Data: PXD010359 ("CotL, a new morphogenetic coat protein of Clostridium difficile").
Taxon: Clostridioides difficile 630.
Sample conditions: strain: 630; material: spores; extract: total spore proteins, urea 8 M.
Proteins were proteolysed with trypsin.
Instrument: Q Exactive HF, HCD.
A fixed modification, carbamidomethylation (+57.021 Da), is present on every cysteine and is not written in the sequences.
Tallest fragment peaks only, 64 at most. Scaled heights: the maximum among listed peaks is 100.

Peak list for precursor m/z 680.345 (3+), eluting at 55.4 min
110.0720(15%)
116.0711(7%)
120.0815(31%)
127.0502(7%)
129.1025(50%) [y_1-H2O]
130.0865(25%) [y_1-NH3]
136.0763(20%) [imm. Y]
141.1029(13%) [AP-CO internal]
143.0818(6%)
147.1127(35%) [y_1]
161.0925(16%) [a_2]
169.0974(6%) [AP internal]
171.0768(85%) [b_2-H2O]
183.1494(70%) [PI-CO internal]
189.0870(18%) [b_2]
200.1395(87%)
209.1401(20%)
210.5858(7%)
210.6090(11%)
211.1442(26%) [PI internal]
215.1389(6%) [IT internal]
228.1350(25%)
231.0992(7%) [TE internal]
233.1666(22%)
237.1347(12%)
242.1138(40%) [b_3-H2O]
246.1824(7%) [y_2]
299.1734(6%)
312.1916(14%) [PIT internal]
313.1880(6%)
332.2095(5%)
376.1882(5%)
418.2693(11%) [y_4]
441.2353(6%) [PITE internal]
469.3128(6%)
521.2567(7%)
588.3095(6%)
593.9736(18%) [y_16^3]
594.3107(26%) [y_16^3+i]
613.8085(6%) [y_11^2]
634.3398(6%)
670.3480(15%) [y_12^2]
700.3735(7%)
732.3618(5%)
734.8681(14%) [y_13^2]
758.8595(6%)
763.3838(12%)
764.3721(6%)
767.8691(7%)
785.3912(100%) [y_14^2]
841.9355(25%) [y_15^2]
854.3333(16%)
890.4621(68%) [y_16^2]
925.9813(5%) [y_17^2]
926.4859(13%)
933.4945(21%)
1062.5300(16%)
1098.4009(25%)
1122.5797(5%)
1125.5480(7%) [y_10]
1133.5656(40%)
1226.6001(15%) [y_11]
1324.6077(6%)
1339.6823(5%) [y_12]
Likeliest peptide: TSAPITELTGSDRYETAVK - 99%
Molecular formula: C87H143N23O33 | Bonds covered: 11 of 18 | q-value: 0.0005 | Protein: N-acetylmuramoyl-L-alanine amidase,autolysin cwp16 (cwp16, Q18AN5) | Position in protein: 162-180 | Taxon: Clostridioides difficile | Observed mass: 2038.013 Da